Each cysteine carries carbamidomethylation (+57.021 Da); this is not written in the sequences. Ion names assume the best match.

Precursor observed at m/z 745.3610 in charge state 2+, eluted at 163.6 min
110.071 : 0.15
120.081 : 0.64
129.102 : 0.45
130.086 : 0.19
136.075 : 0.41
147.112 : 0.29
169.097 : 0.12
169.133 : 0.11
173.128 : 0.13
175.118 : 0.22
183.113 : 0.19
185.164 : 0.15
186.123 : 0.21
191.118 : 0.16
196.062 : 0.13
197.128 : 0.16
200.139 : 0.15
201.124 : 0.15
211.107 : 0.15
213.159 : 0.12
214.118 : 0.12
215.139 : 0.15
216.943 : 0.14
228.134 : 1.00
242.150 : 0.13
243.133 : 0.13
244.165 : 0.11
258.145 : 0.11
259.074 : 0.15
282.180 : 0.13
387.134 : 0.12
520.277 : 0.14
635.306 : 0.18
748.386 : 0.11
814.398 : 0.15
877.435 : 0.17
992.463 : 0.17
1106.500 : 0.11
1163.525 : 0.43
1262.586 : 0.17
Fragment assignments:
ion	m/z
y1	147.112
y4	520.277
y5	635.306
y6	748.386
y7	877.435
y8	992.463
y9	1106.500
y10	1163.525
y11	1262.586
b2	228.134
y1-H2O	129.102
y1-NH3	130.086
b2-NH3	211.107
a2	200.139
Top hit: LNVGNDELDEMLK 99%
PTMs: none
Theoretical neutral mass: 1488.7130 Da
Precursor mass error: -3.7 ppm
Bond coverage: 9 of 12
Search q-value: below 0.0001
Source protein: Myosin regulatory light chain 10 (myl10, Q567X8)
Location: 58-70

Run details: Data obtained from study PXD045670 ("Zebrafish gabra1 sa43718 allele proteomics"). This sample is of Danio rerio origin. Protease: trypsin. The data come from Q Exactive.